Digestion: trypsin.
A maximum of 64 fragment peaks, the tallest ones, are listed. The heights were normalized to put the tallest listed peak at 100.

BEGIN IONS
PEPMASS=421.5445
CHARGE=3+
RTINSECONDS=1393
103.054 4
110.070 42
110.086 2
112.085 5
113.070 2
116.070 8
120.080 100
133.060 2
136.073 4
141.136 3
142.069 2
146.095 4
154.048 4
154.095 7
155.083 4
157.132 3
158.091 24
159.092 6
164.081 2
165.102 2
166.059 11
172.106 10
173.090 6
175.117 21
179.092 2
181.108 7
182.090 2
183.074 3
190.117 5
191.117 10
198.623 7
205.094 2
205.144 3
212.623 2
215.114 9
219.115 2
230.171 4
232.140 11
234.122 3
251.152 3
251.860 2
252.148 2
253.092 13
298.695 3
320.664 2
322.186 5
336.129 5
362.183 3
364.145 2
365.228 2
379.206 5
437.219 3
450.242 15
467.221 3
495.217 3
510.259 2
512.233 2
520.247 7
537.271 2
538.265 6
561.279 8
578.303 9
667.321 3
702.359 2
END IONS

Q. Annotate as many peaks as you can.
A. 175.117 -> y1, 232.140 -> y2, 379.206 -> y3, 450.242 -> y4, 578.303 -> y5, 322.186 -> b3, 437.219 -> b4, 219.115 -> b4++, 538.265 -> b5, 158.091 -> y1-NH3, 215.114 -> y2-NH3, 362.183 -> y3-NH3, 561.279 -> y5-NH3, 520.247 -> b5-H2O, 667.321 -> b6-H2O, 157.132 -> a2, 251.152 -> internal LH, 253.092 -> internal HD, 467.221 -> internal LHDT, 110.070 -> imm(H), 112.085 -> imm(R-NH3), 120.080 -> imm(F)

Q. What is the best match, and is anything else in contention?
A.
- ALHDTFQAFGR 0.99

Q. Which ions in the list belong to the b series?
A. b3, b4 and b5.

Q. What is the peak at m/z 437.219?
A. The annotation at m/z 437.219 is b4, which stands for the first 4 residues (ALHD), charge 1+.